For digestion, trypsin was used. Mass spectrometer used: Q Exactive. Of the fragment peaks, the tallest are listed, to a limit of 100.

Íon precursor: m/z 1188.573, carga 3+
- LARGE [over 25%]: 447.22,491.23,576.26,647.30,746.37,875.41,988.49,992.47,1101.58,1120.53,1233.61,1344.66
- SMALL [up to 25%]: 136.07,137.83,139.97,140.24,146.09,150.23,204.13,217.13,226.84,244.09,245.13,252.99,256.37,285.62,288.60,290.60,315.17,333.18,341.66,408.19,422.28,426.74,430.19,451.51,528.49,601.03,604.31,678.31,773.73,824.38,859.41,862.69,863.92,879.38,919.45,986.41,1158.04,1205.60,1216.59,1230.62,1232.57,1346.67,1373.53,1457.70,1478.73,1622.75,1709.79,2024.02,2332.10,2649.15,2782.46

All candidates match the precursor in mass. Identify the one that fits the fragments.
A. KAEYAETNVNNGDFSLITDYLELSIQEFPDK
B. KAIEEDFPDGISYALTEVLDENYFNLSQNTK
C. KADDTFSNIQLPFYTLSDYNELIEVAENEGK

Pick C, KADDTFSNIQLPFYTLSDYNELIEVAENEGK. How many b and y ions match? 3 for A, 0 for B and 20 for C.

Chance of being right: 99%
Fragment matches: 204.13 y2; 333.18 y3; 447.22 y4; 576.26 y5; 647.30 y6; 746.37 y7; 875.41 y8; 988.49 y9; 1101.58 y10; 1230.62 y11; 1344.66 y12; 1622.75 y14; 1709.79 y15; 315.17 b3; 430.19 b4; 678.31 b6; 879.38 b8; 992.47 b9; 1120.53 b10; 1233.61 b11; 1216.59 b11-17; 919.45 b16-17^2+; 217.13 int PF-28; 244.09 int NE; 245.13 int PF; 408.19 int PFY; 136.07 imm. Y